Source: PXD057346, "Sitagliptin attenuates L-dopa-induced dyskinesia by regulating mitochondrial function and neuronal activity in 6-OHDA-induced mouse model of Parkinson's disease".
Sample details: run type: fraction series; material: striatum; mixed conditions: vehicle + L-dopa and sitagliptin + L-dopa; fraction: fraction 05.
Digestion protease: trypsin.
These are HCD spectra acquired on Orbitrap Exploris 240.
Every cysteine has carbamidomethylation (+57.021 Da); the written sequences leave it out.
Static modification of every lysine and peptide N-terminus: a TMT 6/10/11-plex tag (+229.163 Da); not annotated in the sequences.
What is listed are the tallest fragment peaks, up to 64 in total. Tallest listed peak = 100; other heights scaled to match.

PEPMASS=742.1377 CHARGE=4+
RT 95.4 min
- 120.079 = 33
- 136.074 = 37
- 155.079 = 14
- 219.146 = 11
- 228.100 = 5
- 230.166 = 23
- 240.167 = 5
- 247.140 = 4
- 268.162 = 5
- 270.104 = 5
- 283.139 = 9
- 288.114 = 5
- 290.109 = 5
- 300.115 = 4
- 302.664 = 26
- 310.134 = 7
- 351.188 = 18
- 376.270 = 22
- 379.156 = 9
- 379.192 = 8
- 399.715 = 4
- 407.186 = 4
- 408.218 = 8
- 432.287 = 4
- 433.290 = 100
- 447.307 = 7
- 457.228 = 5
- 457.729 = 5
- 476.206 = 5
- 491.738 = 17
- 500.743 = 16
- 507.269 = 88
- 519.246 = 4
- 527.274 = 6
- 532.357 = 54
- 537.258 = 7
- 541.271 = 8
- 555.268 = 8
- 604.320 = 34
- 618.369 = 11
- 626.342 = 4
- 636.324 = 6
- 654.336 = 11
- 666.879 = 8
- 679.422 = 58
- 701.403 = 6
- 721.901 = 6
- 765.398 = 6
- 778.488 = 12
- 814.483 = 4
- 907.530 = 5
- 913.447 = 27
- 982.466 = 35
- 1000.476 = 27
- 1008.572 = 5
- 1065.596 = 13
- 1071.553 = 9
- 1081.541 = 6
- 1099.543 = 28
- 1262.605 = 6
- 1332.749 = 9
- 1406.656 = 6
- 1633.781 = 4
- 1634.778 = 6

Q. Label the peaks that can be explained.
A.
ion	m/z
y1	376.270
y2	433.290
y3	532.357
y4	679.422
y5	778.488
y6	907.530
y7	1008.572
y8	1065.596
y11	1332.749
y11²⁺	666.879
b3	507.269
b4	604.320
b7	913.447
b8	1000.476
b9	1099.543
b10	1262.605
b12	1406.656
b14	1633.781
y12-H2O²⁺	721.901
b8-H2O	982.466
b9-H2O	1081.541
a9	1071.553
int. GP	155.079
int. VF-CO	219.146
int. VF	247.140
int. PGI	268.162
int. GTE-H2O	270.104
int. GTE	288.114
int. PDS	300.115
int. PPD	310.134
int. PPPD	407.186
int. PGIGTE	555.268
imm(F)	120.079
imm(Y)	136.074
intact tag	230.166
b14 iso1	1634.778

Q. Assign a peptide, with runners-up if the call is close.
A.
* YGGPPPDSVYSGVQPGIGTEVFVGK (very high)

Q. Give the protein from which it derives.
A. Heterogeneous nuclear ribonucleoprotein Q (Hnrnpr, Q8VHM5), residues 147 to 171.